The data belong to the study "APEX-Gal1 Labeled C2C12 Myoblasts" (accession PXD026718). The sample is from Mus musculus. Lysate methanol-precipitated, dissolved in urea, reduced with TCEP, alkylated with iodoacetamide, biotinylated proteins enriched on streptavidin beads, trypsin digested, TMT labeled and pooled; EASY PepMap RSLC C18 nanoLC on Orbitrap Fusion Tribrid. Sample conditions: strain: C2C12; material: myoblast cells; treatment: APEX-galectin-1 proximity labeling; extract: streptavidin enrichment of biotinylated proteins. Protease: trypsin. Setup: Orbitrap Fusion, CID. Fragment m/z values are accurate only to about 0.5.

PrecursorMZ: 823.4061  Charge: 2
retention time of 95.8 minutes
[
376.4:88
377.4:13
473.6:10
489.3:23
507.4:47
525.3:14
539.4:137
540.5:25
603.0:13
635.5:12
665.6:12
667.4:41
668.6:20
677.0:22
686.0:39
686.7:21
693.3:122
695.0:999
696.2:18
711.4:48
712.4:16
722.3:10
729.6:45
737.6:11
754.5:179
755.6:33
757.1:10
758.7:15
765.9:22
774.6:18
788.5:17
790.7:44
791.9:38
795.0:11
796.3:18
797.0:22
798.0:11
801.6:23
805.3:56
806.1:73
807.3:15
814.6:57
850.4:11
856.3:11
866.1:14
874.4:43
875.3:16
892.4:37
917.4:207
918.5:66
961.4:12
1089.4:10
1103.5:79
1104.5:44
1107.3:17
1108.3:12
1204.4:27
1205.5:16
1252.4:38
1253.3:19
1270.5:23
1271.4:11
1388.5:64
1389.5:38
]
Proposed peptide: EQPSTWYSQYK(+229.16) 0.99
Precursor mass error: -0.6 ppm
Share of listed intensity explained: 67%
Protein match: Isoform 2 of Collagen alpha-1(V) chain (Col5a1, O88207-2)
Protein's organism: Mus musculus
Order taken from the database: E1-Q2, P3-T5
Identified fragments: 376.4 -> y1, 539.4 -> y2, 667.4 -> y3, 754.5 -> y4, 917.4 -> y5, 1103.5 -> y6, 695.0 -> y9^2+, 729.6 -> b6, 892.4 -> b7, 1270.5 -> b10, 711.4 -> b6-H2O, 874.4 -> b7-H2O, 814.6 -> precursor-H2O^2+, 377.4 -> y1 isotope, 540.5 -> y2 isotope, 668.6 -> y3 isotope, 755.6 -> y4 isotope, 918.5 -> y5 isotope, 1104.5 -> y6 isotope, 1271.4 -> b10 isotope